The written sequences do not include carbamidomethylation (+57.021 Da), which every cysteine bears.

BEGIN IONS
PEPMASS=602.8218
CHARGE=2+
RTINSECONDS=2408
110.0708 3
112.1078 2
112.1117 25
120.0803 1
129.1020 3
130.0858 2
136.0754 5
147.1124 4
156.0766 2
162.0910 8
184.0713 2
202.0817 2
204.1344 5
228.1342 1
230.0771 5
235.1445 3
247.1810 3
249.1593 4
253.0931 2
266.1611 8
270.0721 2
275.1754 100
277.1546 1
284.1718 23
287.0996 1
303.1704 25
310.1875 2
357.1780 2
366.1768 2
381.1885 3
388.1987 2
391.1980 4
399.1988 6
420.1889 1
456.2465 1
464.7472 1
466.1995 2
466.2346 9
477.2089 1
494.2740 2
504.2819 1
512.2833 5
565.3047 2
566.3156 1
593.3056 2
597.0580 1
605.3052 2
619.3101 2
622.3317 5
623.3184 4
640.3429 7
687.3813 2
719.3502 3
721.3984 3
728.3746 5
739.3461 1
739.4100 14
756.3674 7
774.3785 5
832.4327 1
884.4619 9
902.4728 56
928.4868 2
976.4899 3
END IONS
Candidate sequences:
1. (+26)-YIYVQLDHK	85%
Modifications: an acetaldehyde adduct on the N-terminus
Matched intensity: 77%
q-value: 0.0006
From protein: Uncharacterized protein (Fjoh_0601, A5FMD1)
Location: 932-940
Species: Flavobacterium johnsoniae
Observed mass: 1203.629 Da
Fragment annotation:
m/z 110.0708: Imm-H
m/z 129.1020: y1-H2O
m/z 130.0858: y1-NH3
m/z 136.0754: Imm-Y
m/z 147.1124: y1
m/z 162.0910: a1
m/z 228.1342: int(VQ)
m/z 249.1593: int(IY-CO)
m/z 253.0931: int(DH)
m/z 266.1611: y2-H2O
m/z 275.1754: a2
m/z 277.1546: int(IY)
m/z 284.1718: y2
m/z 303.1704: b2
m/z 357.1780: int(QLD)
m/z 366.1768: int(LDH)
m/z 381.1885: y3-H2O
m/z 391.1980: int(YVQ)
m/z 399.1988: y3
m/z 456.2465: int(VQLD)
m/z 466.2346: b3
m/z 494.2740: y4-H2O
m/z 504.2819: int(IYVQ)
m/z 512.2833: y4
m/z 565.3047: b4
m/z 622.3317: y5-H2O
m/z 623.3184: y5-NH3
m/z 640.3429: y5
m/z 721.3984: y6-H2O
m/z 739.4100: y6
m/z 884.4619: y7-H2O
m/z 902.4728: y7

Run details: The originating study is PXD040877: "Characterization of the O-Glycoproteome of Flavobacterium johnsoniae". The sample was obtained from Flavobacterium johnsoniae UW101. For digestion, trypsin was used. Analysis was carried out on Orbitrap Fusion Lumos.